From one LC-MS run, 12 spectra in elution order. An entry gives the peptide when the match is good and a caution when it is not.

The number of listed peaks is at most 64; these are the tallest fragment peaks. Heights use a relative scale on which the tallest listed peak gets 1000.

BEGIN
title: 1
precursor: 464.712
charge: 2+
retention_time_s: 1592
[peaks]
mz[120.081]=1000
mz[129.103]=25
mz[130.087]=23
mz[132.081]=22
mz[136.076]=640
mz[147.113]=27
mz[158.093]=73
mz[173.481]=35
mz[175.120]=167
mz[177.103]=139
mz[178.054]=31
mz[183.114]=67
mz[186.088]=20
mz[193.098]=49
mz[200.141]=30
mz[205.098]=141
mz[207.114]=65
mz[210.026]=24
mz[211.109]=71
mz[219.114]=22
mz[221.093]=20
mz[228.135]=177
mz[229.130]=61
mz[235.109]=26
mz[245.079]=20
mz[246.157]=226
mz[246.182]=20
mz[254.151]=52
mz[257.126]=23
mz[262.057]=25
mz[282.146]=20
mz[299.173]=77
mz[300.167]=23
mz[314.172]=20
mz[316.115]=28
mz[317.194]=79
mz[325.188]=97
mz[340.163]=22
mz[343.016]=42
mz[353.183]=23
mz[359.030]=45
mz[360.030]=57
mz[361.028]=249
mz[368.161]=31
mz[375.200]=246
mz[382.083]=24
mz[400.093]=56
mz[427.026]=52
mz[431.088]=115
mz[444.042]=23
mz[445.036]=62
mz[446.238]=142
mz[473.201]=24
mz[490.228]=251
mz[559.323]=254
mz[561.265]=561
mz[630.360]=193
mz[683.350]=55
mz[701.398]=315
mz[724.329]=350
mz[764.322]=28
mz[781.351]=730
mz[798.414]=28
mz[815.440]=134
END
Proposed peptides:
1. FGYADEAR 0.99
Ions assigned: 120.081: F immonium | 136.076: Y immonium | 158.093: y1-17 | 175.120: y1 | 177.103: a2 | 193.098: int. GY-28 | 205.098: b2 | 207.114: int. YA-28 | 221.093: int. GY | 229.130: y2-17 | 235.109: int. YA | 245.079: int. DE | 246.157: y2 | 316.115: int. ADE | 340.163: a3 | 368.161: b3 | 375.200: y3 | 473.201: y4-17 | 490.228: y4 | 561.265: y5 | 724.329: y6 | 764.322: y7-17 | 781.351: y7

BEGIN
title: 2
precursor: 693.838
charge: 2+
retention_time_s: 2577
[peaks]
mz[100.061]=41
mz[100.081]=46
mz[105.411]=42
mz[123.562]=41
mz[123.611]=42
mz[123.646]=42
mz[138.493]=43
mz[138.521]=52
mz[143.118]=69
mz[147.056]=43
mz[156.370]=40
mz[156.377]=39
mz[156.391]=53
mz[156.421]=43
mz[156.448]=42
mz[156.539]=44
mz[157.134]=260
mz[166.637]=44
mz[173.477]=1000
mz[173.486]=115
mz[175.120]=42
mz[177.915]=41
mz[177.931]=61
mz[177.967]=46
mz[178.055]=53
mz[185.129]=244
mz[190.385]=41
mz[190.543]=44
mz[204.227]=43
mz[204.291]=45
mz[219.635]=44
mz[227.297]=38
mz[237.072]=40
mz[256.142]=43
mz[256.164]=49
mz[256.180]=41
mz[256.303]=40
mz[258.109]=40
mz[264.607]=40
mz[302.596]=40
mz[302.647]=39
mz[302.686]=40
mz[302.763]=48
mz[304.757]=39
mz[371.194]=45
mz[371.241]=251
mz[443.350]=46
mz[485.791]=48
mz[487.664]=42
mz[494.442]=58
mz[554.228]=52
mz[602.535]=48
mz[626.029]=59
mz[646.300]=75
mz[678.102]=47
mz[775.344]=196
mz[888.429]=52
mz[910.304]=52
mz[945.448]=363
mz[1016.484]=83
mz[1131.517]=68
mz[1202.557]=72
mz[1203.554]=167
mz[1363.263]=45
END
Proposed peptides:
1. ALADAGIEC(cam)DPVR 0.99
Ions assigned: 157.134: a2 | 175.120: y1 | 185.129: b2 | 256.164: b3 | 256.180: y2-18 | 258.109: int. ADA | 371.194: b4 | 371.241: y3 | 646.300: y5 | 775.344: y6 | 888.429: y7 | 945.448: y8 | 1016.484: y9 | 1131.517: y10 | 1202.557: y11

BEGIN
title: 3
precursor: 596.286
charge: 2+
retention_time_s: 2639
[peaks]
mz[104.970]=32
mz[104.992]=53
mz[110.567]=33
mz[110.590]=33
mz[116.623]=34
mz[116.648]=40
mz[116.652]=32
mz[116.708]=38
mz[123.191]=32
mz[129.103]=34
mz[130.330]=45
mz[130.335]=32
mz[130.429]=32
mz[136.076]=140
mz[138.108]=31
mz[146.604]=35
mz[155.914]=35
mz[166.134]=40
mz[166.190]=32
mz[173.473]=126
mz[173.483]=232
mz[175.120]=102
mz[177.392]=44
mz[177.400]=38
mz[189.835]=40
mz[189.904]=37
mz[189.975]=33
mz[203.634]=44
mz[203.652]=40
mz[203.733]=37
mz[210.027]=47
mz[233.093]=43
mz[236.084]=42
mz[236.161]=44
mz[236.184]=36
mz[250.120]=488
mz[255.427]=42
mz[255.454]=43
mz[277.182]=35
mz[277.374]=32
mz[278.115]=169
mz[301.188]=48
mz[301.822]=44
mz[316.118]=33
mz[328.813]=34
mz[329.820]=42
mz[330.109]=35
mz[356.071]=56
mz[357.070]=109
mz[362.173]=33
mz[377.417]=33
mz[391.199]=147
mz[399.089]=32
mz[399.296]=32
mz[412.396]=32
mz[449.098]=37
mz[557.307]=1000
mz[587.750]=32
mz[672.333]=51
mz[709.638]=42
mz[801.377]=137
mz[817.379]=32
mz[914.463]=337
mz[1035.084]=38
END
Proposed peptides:
1. NYLEDPGIDR 0.99
Ions assigned: 136.076: Y immonium | 175.120: y1 | 250.120: a2 | 278.115: b2 | 391.199: b3 | 557.307: y5 | 672.333: y6 | 801.377: y7 | 914.463: y8

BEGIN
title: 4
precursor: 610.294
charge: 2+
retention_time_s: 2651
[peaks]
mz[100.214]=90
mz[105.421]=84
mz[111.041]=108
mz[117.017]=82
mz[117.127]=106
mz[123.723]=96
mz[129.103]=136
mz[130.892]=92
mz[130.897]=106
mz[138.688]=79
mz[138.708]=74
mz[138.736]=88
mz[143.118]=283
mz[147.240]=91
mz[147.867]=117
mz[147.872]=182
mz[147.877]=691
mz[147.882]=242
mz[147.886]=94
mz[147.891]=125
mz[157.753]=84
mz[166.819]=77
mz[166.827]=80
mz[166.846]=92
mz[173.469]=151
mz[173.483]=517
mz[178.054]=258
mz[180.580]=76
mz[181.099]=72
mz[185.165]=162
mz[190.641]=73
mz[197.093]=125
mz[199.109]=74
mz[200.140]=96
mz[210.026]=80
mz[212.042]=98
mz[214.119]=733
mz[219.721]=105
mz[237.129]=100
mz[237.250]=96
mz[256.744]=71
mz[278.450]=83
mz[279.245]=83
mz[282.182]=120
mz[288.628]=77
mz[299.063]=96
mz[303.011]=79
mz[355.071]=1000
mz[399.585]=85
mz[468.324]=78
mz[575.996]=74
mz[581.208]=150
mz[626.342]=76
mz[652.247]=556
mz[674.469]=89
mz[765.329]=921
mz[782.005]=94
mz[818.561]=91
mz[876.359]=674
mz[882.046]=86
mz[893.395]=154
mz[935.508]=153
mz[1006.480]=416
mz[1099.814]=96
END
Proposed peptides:
1. KGM(ox)YSDYALR 0.60
Ions assigned: -

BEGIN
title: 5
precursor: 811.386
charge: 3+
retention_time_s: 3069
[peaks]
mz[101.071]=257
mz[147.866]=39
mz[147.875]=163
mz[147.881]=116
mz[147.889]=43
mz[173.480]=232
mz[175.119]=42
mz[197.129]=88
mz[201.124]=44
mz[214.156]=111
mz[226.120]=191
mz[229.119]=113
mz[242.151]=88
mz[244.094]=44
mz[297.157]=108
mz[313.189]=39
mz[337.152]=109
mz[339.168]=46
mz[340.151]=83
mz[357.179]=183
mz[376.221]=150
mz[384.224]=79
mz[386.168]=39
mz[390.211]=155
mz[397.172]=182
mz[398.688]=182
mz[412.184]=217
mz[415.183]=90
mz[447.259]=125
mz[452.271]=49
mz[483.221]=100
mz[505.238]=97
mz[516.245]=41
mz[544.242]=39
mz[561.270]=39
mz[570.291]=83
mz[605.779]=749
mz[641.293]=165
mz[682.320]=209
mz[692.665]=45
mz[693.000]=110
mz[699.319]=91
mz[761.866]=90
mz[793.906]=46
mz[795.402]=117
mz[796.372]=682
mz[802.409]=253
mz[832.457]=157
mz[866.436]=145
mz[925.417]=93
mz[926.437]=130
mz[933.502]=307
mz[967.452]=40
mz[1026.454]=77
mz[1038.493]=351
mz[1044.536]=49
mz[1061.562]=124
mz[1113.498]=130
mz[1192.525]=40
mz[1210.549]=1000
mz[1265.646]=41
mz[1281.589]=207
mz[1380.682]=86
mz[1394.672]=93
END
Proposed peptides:
1. LDQPQADAAGALAPSTEPGHDGASR 0.99
Ions assigned: 101.071: Q immonium | 175.119: y1 | 201.124: a2 | 226.120: int. QP | 229.119: b2 | 242.151: int. GAL | 244.094: int. DQ | 297.157: int. PQA | 313.189: int. AGAL | 339.168: b3-18 | 340.151: b3-17 | 357.179: b3 | 386.168: int. QADA | 390.211: y4 | 398.688: y8^2 | 412.184: int. PQAD | 415.183: int. PSTE | 483.221: int. PQADA | 505.238: y5 | 605.779: y12^2 | 641.293: y13^2 | 692.665: y22^3 | 693.000: y22^3 M+1 | 699.319: y7 | 761.866: y16^2 | 796.372: y8 | 925.417: y9 | 967.452: b10 | 1026.454: y10 | 1038.493: b11 | 1113.498: y11 | 1210.549: y12 | 1281.589: y13 | 1394.672: y14

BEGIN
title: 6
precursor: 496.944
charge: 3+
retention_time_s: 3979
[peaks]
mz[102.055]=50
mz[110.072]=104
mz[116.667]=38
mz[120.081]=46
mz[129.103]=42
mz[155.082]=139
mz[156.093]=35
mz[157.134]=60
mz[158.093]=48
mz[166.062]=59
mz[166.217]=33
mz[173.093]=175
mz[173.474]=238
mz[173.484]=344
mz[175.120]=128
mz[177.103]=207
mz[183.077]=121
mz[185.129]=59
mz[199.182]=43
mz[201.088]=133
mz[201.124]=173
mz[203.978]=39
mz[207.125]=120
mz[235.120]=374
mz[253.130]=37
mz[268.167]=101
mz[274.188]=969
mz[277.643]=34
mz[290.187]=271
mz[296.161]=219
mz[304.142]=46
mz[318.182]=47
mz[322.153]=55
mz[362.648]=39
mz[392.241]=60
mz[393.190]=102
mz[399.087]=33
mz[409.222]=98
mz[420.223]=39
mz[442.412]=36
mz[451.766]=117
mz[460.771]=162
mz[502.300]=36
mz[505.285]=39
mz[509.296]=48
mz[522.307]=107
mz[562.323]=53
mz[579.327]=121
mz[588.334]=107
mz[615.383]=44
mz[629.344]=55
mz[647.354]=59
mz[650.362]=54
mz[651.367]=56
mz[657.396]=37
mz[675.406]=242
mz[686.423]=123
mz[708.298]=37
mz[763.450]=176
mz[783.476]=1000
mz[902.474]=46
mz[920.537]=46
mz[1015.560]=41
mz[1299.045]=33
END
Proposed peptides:
1. EALASPHPAIIDVR 0.99
Ions assigned: 102.055: a1 | 110.072: H immonium | 157.134: int. AL-28 | 158.093: y1-17 | 173.093: a2 | 175.120: y1 | 183.077: b2-18 | 185.129: int. AL | 201.088: b2 | 207.125: int. PH-28 | 235.120: int. PH | 274.188: y2 | 296.161: b3-18 | 304.142: int. SPH-18 | 322.153: int. SPH | 392.241: y7^2 | 393.190: int. ASPH | 451.766: y8-18^2 | 460.771: y8^2 | 502.300: y4 | 509.296: y9^2 | 579.327: y11-18^2 | 588.334: y11^2 | 615.383: y5 | 686.423: y6 | 783.476: y7 | 920.537: y8

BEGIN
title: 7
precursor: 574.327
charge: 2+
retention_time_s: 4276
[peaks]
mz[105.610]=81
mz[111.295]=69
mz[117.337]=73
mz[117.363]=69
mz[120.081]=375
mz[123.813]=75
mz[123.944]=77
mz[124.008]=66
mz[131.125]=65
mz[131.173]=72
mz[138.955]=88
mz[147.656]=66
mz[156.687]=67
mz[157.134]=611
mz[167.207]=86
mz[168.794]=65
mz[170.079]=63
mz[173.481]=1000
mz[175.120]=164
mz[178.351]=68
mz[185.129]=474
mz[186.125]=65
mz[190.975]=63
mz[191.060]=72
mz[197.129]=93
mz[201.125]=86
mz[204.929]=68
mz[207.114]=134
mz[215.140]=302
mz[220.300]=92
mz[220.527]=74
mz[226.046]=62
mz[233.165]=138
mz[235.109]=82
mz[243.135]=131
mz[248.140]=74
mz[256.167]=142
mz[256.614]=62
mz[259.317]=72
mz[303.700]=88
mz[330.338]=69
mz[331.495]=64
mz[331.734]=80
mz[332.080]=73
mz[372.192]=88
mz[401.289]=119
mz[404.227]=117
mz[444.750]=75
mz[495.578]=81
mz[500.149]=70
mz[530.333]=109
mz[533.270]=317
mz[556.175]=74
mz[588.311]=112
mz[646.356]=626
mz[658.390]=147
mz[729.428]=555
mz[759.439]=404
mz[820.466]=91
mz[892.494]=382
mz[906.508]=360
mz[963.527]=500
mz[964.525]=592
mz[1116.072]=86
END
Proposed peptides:
1. ALAYAQELLR 0.99
Ions assigned: 157.134: a2 | 175.120: y1 | 185.129: b2 | 256.167: b3 | 401.289: y3 | 530.333: y4 | 658.390: y5 | 729.428: y6 | 892.494: y7 | 963.527: y8 | 964.525: y8 M+1

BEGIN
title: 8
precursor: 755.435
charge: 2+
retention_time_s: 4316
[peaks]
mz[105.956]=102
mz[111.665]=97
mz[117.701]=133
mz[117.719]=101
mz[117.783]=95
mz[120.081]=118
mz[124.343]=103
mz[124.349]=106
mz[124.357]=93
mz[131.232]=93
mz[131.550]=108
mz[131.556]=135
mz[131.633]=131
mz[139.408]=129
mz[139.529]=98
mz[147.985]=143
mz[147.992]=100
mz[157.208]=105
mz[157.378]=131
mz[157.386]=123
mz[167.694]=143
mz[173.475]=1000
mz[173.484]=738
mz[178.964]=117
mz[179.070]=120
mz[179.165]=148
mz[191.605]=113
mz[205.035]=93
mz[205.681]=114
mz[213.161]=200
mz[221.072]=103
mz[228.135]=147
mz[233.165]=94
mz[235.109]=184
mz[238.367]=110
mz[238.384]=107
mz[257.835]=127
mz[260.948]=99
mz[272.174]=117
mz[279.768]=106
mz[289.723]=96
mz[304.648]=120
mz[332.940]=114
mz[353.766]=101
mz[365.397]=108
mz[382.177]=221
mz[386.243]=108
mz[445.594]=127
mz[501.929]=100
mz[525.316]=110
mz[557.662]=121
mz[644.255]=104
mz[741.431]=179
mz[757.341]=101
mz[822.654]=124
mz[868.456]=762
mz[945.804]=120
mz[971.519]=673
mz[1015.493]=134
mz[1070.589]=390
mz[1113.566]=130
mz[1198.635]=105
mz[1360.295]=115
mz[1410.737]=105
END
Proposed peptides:
1. LVVQVTEGVVDVPR 0.90
Ions assigned: 213.161: b2 | 272.174: y2 | 741.431: y7 | 971.519: y9 | 1070.589: y10 | 1198.635: y11
Probable co-eluting peptide: SFFLM(ox)PGEAQPAAK (2+, m/z 755.37): 235.109: b2 | 382.177: b3 | 386.243: y4 | 868.456: y9 | 1015.493: y10

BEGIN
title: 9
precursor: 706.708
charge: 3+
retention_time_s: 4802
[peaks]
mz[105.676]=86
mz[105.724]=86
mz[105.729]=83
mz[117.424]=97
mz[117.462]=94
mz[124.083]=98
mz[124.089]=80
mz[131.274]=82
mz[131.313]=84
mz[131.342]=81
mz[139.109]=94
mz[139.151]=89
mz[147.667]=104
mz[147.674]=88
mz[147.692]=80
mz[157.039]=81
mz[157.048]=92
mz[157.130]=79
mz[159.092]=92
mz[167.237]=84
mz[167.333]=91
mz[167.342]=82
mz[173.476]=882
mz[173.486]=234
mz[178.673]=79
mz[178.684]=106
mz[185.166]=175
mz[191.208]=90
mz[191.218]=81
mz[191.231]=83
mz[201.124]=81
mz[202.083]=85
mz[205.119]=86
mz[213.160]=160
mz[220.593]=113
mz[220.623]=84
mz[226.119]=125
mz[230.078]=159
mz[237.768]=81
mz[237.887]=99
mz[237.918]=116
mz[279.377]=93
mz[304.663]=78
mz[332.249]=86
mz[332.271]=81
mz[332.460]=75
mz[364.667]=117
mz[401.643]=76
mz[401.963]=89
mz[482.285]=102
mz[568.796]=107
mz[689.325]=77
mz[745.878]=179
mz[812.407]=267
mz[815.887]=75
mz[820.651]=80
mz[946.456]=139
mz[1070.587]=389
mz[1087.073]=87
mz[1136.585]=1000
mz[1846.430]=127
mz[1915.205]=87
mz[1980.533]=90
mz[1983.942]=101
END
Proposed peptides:
1. LVVATGSPAWPQVGASDIGHR 0.90
Ions assigned: 159.092: W immonium | 185.166: a2 | 213.160: b2 | 482.285: y4 | 568.796: y11^2 | 745.878: y14^2 | 812.407: y8 | 1136.585: y11

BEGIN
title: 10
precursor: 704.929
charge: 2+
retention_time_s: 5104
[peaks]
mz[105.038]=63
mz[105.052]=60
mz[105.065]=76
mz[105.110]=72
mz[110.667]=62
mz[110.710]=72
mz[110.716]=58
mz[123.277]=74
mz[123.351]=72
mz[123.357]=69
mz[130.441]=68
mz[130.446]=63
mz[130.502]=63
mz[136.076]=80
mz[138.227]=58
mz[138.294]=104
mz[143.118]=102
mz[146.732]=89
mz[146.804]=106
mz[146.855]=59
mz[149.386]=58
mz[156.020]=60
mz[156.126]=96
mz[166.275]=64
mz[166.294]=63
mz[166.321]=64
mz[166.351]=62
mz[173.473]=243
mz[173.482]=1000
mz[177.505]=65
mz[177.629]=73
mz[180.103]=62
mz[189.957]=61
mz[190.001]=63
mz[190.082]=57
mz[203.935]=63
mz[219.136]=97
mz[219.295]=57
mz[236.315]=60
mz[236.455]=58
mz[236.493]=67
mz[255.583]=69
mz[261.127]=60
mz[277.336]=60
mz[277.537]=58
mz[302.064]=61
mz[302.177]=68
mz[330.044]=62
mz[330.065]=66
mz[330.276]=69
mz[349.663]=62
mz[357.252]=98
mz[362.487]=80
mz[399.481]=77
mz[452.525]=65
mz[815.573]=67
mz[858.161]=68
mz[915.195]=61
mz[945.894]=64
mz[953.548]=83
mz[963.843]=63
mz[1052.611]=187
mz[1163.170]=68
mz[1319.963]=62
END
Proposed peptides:
1. VLLREDLNVPLK 0.60
Ions assigned: 357.252: y3 | 953.548: b8 | 1052.611: b9

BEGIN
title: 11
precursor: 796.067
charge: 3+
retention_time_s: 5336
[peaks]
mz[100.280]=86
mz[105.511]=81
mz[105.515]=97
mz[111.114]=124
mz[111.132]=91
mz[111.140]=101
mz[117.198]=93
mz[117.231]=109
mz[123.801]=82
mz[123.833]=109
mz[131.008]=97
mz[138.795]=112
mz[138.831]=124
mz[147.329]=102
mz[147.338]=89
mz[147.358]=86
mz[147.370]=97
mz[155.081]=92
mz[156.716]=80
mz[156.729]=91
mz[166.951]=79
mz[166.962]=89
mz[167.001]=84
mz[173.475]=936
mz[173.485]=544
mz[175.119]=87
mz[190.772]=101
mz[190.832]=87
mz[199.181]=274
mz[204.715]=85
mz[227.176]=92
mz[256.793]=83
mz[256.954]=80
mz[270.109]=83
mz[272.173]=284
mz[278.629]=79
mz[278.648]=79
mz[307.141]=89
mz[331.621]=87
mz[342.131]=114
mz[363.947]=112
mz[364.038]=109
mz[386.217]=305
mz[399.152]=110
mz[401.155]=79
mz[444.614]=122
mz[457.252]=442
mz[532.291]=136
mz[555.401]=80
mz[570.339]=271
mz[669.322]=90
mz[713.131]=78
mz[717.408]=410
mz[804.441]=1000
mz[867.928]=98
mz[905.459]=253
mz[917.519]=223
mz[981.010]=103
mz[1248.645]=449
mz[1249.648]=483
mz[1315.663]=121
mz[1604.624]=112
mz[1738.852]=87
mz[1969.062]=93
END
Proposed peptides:
1. EVSGVNTLEAAGPDEISFLANPR 0.90
Ions assigned: 175.119: y1 | 270.109: int. GPD | 272.173: y2 | 342.131: int. PDE | 386.217: y3 | 399.152: int. GPDE | 457.252: y4 | 570.339: y5 | 669.322: b7-18 | 717.408: y6 | 804.441: y7 | 917.519: y8 | 1315.663: y12

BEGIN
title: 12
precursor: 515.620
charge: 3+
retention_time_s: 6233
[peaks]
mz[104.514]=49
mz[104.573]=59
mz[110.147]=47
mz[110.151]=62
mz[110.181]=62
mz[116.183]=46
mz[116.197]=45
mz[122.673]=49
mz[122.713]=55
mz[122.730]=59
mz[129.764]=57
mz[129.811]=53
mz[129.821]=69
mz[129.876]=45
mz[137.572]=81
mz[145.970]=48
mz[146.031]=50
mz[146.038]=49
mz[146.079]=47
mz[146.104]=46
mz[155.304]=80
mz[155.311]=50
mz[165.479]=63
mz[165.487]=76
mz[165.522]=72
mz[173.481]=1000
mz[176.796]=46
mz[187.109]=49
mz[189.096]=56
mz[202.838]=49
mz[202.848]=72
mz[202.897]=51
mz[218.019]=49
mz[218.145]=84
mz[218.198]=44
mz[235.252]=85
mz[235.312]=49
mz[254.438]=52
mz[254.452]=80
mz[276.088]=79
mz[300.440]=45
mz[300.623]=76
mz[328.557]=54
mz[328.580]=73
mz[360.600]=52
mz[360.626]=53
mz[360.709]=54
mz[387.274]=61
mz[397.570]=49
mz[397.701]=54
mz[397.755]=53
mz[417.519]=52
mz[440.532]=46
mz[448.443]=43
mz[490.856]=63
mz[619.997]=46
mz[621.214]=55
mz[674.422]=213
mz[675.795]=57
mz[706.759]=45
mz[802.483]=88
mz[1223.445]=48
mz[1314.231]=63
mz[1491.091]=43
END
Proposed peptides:
1. NLEAALMQSSILVR 0.60
Ions assigned: 387.274: y3 | 674.422: y6 | 802.483: y7

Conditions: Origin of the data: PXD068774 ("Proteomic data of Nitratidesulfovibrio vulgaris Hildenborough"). Organism(s): Nitratidesulfovibrio vulgaris str. Hildenborough. Experimental condition: strain: Hildenborough DSM 644; material: whole cell pellet; treatment: no sulfamethoxazole; dose: 0 µM; medium: hydrogen, acetate, sulfate; time: day 31, late stationary phase; extract: tryptic digest of crude extract. Proteolysis was carried out with trypsin. Acquisition details: instrument Orbitrap Fusion, fragmentation HCD.